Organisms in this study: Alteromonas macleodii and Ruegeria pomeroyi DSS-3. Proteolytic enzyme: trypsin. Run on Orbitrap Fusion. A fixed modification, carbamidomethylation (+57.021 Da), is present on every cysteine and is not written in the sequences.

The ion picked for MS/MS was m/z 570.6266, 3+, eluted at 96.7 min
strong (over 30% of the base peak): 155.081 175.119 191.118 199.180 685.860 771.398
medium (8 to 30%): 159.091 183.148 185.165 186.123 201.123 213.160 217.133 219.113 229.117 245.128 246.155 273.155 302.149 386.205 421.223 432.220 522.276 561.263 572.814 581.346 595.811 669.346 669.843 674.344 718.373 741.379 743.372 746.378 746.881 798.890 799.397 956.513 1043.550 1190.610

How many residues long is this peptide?
16 residues.

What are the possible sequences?
AFGPFFSGKPLEGEAR
Chance of being right: 0.99

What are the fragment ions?
- 155.081: int GP
- 175.119: y1+
- 186.123: int GK
- 191.118: a2+
- 217.133: int PF-CO
- 219.113: b2+
- 245.128: int PF
- 246.155: y2+
- 273.155: int SGK
- 302.149: int FGP
- 386.205: y7++
- 432.220: y4+
- 522.276: y10++
- 561.263: y5+
- 595.811: y11++
- 669.346: y12++
- 669.843: y12++ iso1
- 674.344: y6+
- 746.378: y14++
- 746.881: y14++ iso1
- 771.398: y7+
- 956.513: y9+
- 1043.550: y10+
- 1190.610: y11+

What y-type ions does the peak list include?
y1, y2, y4, y5, y6, y7, y9, y10, y11, y12 and y14.